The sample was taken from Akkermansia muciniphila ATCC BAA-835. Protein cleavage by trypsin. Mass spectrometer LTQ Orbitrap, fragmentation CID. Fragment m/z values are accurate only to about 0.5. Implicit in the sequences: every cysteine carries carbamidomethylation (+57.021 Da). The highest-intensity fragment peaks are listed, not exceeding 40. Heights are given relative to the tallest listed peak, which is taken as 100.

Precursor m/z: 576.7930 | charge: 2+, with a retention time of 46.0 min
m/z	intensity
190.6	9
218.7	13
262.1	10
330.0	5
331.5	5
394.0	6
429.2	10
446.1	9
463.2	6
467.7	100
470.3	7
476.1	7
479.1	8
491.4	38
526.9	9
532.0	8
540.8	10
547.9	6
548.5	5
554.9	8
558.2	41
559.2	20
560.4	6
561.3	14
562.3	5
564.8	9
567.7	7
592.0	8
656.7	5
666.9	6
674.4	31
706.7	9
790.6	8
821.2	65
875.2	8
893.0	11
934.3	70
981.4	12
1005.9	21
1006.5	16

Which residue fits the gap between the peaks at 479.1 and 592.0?
The peaks are 112.9 apart, matching leucine or isoleucine (L/I) with residue mass 113.1.

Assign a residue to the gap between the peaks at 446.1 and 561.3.
Measured gap 115.2 versus residue mass 115.0: a match to aspartate (D).

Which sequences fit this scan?
SMIM(ox)LDWLK
P(correct): 0.99

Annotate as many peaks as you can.
b2+ at 218.7, y3+ at 446.1, y7++ at 467.7, b4+ at 479.1, y4+ at 561.3, y4+ isotope at 562.3, precursor-H2O++ at 567.7, b5+ at 592.0, y5+ at 674.4, y6+ at 821.2, b7-H2O+ at 875.2, b7+ at 893.0, y7+ at 934.3, b8+ at 1006.5

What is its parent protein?
Uncharacterized protein (Amuc_1599, B2ULN2), residues 565 to 573.

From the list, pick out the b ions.
b2, b4, b5, b7 and b8.